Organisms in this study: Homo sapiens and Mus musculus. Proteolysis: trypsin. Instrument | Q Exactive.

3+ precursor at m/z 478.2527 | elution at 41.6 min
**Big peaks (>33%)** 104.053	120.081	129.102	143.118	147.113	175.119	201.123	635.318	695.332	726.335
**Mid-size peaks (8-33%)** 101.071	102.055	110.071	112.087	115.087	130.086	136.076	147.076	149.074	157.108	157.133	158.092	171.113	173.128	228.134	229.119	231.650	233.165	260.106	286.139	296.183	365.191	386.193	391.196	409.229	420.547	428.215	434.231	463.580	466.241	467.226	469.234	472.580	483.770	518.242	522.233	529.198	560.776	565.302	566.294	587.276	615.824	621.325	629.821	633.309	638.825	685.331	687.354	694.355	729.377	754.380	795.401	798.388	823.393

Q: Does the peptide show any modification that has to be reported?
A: Negative.

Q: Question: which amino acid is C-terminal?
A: Arginine, symbol R.

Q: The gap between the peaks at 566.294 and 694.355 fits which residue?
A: The residue matching the gap of 128.061 is glutamine (Q), residue mass 128.059.

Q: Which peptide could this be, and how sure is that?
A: RRPPMTQVYER (confident, 99%)

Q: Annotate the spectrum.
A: 101.07 (imm. Q); 102.06 (imm. E); 104.05 (imm. M); 112.09 (imm. R-NH3); 136.08 (imm. Y); 157.11 (b2²⁺); 158.09 (y1-NH3); 175.12 (y1); 296.18 (b2-NH3); 391.20 (int. QVY); 434.23 (b7²⁺); 467.23 (y3); 472.58 (parent-NH3³⁺); 483.77 (b8²⁺); 560.78 (y9²⁺); 565.30 (b9²⁺); 566.29 (y4); 621.33 (b5-NH3); 629.82 (b10²⁺); 638.83 (y10²⁺); 694.36 (y5); 795.40 (y6)

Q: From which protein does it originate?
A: Interleukin-1 receptor-associated kinase 1 (IRAK1, P51617, Homo sapiens), residues 507 to 517.

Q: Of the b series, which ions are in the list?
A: b2, b7, b8, b9 and b10.

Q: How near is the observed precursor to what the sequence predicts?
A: Since the calculated m/z is 478.2541, the error works out to -2.9 ppm.

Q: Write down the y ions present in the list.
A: y1, y3, y4, y5, y6, y9 and y10.